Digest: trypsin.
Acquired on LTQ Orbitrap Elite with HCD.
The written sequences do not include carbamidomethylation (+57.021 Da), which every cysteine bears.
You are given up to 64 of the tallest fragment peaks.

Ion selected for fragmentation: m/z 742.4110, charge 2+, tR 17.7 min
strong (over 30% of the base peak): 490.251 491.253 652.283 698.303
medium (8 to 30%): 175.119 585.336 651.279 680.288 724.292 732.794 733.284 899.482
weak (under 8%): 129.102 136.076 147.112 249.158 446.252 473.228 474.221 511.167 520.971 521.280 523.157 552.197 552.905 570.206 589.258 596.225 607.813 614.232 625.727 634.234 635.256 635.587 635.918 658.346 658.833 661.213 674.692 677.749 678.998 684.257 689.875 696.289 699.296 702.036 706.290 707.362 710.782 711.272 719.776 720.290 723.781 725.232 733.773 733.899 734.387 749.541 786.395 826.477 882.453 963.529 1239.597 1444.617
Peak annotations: 147.112 -> y1 +K | 585.336 -> y6 | 826.477 -> y8 +QI | 963.529 -> y9 +H | 607.813 -> y11++ +NH | 521.280 -> b5 | 658.346 -> b6 +H | 786.395 -> b7 +Q | 899.482 -> b8 +I | 129.102 -> y1-H2O | 882.453 -> b8-NH3 | 490.251 -> b9-NH3++ | 733.899 -> p-NH3++
Peptide call: LGVNHHQIPVNGAK
Reliability: 90%
Calculated monoisotopic mass: 1482.8055 Da
Intensity explained: 18%
Backbone bonds with an ion: 6 of 13
Observed mass: 1482.807 Da
Residues whose order the peaks leave open: L1-V3, N4-H5, P9-A13